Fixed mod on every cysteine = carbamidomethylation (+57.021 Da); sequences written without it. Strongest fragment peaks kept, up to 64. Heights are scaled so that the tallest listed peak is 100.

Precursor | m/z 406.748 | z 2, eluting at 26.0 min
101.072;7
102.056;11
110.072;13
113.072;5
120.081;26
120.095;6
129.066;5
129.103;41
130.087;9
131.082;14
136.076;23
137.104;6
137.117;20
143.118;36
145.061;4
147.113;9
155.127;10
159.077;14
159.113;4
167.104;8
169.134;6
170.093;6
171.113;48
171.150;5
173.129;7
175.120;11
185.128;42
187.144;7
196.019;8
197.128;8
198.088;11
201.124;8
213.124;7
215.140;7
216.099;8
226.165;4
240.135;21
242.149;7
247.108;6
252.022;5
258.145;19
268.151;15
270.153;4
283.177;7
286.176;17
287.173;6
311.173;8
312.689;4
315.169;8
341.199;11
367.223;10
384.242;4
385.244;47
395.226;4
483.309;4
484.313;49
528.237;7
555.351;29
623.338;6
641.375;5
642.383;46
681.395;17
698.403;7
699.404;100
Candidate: LGSAVVTR[Label:13C(6)15N(4)] (confidence 99%)
Modified residues: a heavy SILAC label on R8 | Elemental formula: C28[13C]6H63N7[15N]4O11 | Stretches of unproven order: none
Fragment matches:
101.072;7 none
102.056;11 none
110.072;13 none
113.072;5 none
120.081;26 none
120.095;6 none
129.066;5 none
129.103;41 none
130.087;9 none
131.082;14 internal SA-CO
136.076;23 none
137.104;6 none
137.117;20 none
143.118;36 a2
145.061;4 internal GS
147.113;9 none
155.127;10 none
159.077;14 internal SA
159.113;4 none
167.104;8 none
169.134;6 none
170.093;6 none
171.113;48 b2
171.150;5 none
173.129;7 internal VT-CO
175.120;11 none
185.128;42 y1
187.144;7 none
196.019;8 none
197.128;8 none
198.088;11 internal GSA-H2O
201.124;8 internal VT
213.124;7 none
215.140;7 none
216.099;8 internal GSA
226.165;4 none
240.135;21 b3-H2O
242.149;7 none
247.108;6 none
252.022;5 none
258.145;19 b3
268.151;15 none
270.153;4 none
283.177;7 none
286.176;17 y2
287.173;6 none
311.173;8 b4-H2O
312.689;4 y6-H2O^2+
315.169;8 internal GSAV
341.199;11 y7-H2O^2+
367.223;10 none
384.242;4 none
385.244;47 y3
395.226;4 none
483.309;4 none
484.313;49 y4
528.237;7 none
555.351;29 y5
623.338;6 none
641.375;5 none
642.383;46 y6
681.395;17 y7-H2O
698.403;7 none
699.404;100 y7

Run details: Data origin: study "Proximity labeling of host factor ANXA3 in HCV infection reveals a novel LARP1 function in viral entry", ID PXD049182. Proteolytic enzyme: trypsin. Setup: Q Exactive, HCD.